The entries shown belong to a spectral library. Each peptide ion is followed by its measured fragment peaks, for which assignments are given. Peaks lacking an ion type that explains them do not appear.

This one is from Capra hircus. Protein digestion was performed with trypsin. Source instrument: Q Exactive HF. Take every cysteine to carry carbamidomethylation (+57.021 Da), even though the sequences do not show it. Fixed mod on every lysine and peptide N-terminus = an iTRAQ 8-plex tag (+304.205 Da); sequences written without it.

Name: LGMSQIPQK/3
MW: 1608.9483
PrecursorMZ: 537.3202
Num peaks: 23
101.071 33 Imm-Q
104.053 46 Imm-M
198.124 9 PQ-CO internal
216.098 14 SQ internal
226.119 18 PQ internal
330.203 11 y3-NH3++
338.717 42 y3++
390.297 9 a1
418.292 72 b1
451.314 95 y1
475.314 100 b2
561.362 11 y2-H2O
562.347 30 y2-NH3
578.360 23 a3
579.373 28 y2
606.354 56 b3
665.394 7 a4
675.374 38 b4-H2O
676.425 86 y3
693.385 36 b4
793.450 21 a5
803.435 24 b5-H2O
821.446 65 b5
Confidence: 0.99

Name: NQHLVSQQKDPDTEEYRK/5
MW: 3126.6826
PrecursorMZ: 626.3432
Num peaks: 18
101.071 7 Imm-Q
110.071 100 Imm-H
334.175 4 b3-NH3++
342.688 26 b3++
385.741 11 y3++
399.229 12 b4++
419.251 14 b1
448.765 4 b5++
450.262 4 y4++
451.314 14 y1
519.314 6 a2
547.310 34 b2
565.309 11 y6++
671.351 22 y8++
684.370 13 b3
744.721 7 y13+++
777.754 4 y14+++
1341.697 5 y8
Confidence: 0.99